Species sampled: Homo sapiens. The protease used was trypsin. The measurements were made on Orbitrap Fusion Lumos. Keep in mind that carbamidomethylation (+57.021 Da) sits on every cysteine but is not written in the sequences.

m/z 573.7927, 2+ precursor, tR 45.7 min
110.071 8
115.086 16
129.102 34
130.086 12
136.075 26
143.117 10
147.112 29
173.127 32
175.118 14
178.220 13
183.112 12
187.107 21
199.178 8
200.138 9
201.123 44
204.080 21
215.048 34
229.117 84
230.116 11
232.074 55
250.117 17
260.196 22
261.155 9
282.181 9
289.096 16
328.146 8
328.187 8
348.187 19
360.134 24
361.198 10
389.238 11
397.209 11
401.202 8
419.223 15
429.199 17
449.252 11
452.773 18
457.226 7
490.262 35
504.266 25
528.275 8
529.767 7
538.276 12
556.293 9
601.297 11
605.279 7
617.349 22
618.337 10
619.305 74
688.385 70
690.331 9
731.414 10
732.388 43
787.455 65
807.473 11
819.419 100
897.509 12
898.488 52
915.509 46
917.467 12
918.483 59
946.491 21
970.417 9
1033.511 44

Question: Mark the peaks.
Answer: 147.11 y1 | 260.20 y2 | 389.24 y3 | 504.27 y4 | 617.35 y5 | 688.39 y6 | 787.46 y7 | 915.51 y8 | 538.28 y9(2+) | 232.07 b2 | 360.13 b3 | 129.10 y1-H2O | 130.09 y1-NH3 | 897.51 y8-H2O | 898.49 y8-NH3 | 449.25 y8-H2O(2+) | 529.77 y9-NH3(2+) | 204.08 a2 | 429.20 ALDE internal

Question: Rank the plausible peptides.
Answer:
- ACQVALDEIK | 99%

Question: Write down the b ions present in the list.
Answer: b2 and b3.

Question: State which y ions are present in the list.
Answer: y1, y2, y3, y4, y5, y6, y7, y8 and y9.

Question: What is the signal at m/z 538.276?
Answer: You are looking at y9(2+) at m/z 538.276, which corresponds to the last 9 residues (CQVALDEIK), charge 2+.